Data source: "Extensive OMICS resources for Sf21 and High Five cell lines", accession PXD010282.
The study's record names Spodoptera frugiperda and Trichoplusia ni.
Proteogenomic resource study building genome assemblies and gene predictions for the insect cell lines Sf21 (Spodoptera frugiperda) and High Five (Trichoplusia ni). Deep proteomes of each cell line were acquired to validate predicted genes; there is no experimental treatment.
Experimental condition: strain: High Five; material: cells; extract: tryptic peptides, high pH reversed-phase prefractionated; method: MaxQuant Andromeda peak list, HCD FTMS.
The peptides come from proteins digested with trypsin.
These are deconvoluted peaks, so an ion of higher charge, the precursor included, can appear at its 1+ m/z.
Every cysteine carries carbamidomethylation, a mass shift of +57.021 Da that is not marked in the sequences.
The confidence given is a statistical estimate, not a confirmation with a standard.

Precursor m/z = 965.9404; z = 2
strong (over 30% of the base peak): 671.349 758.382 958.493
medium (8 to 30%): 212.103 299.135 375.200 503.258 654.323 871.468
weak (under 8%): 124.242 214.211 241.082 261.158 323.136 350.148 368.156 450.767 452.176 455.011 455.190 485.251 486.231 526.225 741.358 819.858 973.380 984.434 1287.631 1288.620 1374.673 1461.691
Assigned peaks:
y2 261.158
y3 375.200
y4 503.258
y6 671.349
y7 758.382
y8 871.468
y9 958.493
y12 1287.631
y13 1374.673
y14 1461.691
b9 973.380
y4-H2O 485.251
y4-NH3 486.231
y6-NH3 654.323
y7-NH3 741.358
b2-H2O 241.082
b4-H2O 452.176
int(PN) 212.103
int(PNS) 299.135
Best candidate: [+42.0106]-SEPNSSSNQSLSPAQNNK (almost certain)
Modified residues: acetylation on the N-terminus | Precursor error: -0.1 ppm | Bonds covered: 10 of 17 | Source protein: Esterase AGAP003155 (LOC113493412, A0A7E5VFW8) | Residues: 2-19 | Taxon: Trichoplusia ni | Measured neutral mass: 1929.866 Da